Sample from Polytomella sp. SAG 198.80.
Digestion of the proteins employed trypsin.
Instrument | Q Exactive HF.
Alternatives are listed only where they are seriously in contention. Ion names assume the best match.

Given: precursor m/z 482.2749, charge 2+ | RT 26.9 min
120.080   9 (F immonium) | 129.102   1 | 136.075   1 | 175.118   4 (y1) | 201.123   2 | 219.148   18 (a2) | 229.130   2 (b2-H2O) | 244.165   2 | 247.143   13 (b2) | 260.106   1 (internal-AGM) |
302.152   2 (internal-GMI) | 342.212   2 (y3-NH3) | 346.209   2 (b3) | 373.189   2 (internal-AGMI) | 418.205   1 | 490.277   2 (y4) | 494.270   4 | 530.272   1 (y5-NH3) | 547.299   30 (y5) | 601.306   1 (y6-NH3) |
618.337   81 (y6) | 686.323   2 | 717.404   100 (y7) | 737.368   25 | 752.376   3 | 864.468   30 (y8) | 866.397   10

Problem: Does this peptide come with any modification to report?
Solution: Nope.

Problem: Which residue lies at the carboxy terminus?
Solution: R = arginine.

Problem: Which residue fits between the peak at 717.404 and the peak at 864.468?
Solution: Gap of 147.064 observed, consistent with residue mass 147.068 for phenylalanine (F).

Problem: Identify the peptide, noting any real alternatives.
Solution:
#1 VFVAGMIAR [99%]